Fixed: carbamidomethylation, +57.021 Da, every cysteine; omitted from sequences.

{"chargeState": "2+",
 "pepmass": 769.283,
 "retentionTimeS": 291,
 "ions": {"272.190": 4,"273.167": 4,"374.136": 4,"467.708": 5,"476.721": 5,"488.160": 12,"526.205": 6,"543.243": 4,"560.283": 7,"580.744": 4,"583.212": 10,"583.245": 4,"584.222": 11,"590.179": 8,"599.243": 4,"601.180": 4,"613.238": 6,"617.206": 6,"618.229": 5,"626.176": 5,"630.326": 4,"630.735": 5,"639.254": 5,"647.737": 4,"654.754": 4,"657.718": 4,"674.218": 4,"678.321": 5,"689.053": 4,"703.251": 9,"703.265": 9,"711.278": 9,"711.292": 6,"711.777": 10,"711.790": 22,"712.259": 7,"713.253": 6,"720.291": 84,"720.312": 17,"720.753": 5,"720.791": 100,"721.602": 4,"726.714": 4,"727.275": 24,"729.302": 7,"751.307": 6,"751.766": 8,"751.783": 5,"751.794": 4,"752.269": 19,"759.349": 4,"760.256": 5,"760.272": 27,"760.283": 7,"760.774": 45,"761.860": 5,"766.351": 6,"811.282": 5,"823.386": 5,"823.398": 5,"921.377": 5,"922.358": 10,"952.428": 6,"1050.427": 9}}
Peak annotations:
* 526.21 = y4
* 727.28 = y6
* 583.21 = y10++
* 647.74 = y11++
* 712.26 = y12++
* 488.16 = b4
* 617.21 = b5
* 674.22 = b6
* 811.28 = b7
* 766.35 = y7-H3PO4
* 823.39 = y8-H3PO4
* 952.43 = y9-H3PO4
* 703.25 = y12-H2O++
* 720.29 = p-H3PO4++
* 760.27 = p-H2O++
* 760.77 = p-NH3++
* 720.79 = p-H3PO4++ M+1
Sequence: NEEDEGHSNSS[+79.9663]PR
Chance of being right: 50%
Other candidates: NEEDEGHS[+79.9663]NSSPR, 35%; NEEDEGHSNS[+79.9663]SPR, 15%
Too few site-determining ions to place the modification firmly.
Protein's organism: Homo sapiens; Observed mass: 1536.551 Da

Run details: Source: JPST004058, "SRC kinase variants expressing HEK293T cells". The sample was sourced from Homo sapiens. Recorded for this sample: strain: HEK293T; material: cell lysate; extract: TiO2 phosphopeptide enrichment; genotype: GFP only (control). Peptides were produced with trypsin as the protease.